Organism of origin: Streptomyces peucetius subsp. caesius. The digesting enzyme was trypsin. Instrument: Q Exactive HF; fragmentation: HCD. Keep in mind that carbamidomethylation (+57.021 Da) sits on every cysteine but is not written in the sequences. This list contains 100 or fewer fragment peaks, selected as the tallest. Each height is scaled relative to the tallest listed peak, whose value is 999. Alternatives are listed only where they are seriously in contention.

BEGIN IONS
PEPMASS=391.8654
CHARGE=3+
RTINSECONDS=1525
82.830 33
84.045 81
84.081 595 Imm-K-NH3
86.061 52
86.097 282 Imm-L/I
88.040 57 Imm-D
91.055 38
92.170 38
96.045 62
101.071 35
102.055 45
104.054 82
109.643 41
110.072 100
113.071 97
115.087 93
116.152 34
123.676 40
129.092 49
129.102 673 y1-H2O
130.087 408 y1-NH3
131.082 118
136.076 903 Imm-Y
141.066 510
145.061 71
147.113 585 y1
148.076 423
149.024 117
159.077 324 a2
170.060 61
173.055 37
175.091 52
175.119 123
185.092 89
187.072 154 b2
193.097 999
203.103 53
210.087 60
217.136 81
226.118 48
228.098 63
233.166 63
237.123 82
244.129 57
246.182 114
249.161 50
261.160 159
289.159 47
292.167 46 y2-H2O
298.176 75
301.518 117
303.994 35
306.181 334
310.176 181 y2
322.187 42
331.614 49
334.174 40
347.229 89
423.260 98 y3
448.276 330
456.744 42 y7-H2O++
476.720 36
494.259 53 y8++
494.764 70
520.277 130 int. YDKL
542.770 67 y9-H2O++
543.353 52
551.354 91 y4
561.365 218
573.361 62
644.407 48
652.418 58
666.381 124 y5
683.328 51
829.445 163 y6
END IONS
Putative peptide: ADGTYDKLYK
Probability correct: 99%
Modifications: none | Formula: C53H80N12O18 | Mass error: +2.6 ppm | Intensity explained: 45% | Cleavages seen: 7 of 9 | Observed mass: 1172.574 Da